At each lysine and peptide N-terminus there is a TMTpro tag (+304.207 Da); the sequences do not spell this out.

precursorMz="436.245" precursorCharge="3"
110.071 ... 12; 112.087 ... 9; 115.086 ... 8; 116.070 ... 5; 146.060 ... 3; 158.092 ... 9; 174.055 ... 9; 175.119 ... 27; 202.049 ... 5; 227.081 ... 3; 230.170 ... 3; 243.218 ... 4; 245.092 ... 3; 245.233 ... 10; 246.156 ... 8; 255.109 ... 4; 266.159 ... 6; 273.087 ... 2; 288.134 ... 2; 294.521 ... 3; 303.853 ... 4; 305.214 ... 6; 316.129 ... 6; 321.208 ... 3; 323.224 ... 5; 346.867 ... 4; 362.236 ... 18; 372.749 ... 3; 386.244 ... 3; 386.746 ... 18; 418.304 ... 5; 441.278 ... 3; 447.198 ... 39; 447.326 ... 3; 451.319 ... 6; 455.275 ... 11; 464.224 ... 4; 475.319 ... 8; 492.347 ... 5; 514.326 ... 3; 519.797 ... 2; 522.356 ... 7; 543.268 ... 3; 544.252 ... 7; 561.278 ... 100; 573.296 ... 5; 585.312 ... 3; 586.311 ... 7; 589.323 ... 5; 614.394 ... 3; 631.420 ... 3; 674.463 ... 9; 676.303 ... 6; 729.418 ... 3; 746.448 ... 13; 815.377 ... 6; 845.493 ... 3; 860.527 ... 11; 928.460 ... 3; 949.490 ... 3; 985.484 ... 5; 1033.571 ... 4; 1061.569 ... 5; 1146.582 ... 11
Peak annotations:
  112.087 R-NH3 immonium
  158.092 y1-NH3+
  175.119 y1+
  246.156 y2+
  288.134 PW[+31.9898]-CO internal
  305.214 cleaved tag
  316.129 PW[+31.9898] internal
  362.236 b1+
  447.198 y3-NH3+
  447.326 a2+
  464.224 y3+
  475.319 b2+
  543.268 y4-H2O+
  544.252 y4-NH3+
  561.278 y4+
  614.394 b3-NH3+
  631.420 b3+
  676.303 y5+
  729.418 b4-NH3+
  746.448 b4+
  815.377 y6-NH3+
  928.460 y7-NH3+
  1033.571 a6+
  1061.569 b6+
Match: GLRDPW[+31.9898]AR
How sure: highly likely
Modified residues: dioxidation on W6
Molecular formula: C51[13C]7H92N16[15N]2O16
Calculated mass: 1305.7114 Da
Intensity explained: 57%
Taxon: Mus musculus

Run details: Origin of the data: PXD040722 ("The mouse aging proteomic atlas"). Species sampled: Mus musculus. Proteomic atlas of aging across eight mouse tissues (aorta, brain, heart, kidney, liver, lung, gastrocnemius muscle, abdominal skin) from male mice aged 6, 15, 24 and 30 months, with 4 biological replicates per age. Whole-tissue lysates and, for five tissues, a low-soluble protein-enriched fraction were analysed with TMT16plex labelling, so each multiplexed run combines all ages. Experimental condition: strain: C57BL/6J; genotype: wild type; mixed in run: ages 6, 15, 24 and 30 months. The protease used was trypsin. The instrument was Orbitrap Fusion Lumos.